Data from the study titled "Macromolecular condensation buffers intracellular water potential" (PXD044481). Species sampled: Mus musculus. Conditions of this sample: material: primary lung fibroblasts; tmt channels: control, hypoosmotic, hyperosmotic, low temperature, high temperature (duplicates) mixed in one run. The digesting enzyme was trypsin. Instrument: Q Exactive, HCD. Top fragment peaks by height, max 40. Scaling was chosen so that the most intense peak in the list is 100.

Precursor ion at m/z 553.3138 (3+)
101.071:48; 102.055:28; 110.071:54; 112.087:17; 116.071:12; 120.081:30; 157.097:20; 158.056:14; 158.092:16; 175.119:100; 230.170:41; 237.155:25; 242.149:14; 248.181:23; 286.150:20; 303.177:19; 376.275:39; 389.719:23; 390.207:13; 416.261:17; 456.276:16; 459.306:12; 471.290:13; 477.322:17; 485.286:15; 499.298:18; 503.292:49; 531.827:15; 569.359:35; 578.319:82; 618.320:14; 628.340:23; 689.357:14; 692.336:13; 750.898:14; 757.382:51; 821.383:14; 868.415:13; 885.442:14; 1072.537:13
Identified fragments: y1 = 175.12 | b9^2 = 578.32 | y4 = 503.29 | immonium Q = 101.07 | intact tag = 230.17 | b3-NH3 = 569.36 | b2^2 = 237.16 | y2-NH3 = 286.15 | y2 = 303.18 | immonium R-NH3 = 112.09 | y1-NH3 = 158.09 | b2-NH3 = 456.28 | b7^2 = 485.29 | y6 = 689.36 | y5 = 618.32 | y10 = 1072.54 | y3 = 390.21
Candidate: [TMT6plex]-SRLPANTADISQR
Assignment confidence: 90%
Modifications: a TMT 6/10/11-plex tag on the N-terminus | Precursor error: +5.2 ppm | Share of listed intensity explained: 52% | Cleavages seen: 8 of 12 | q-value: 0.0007 | Stretches of unproven order: S1-R2, P4-T7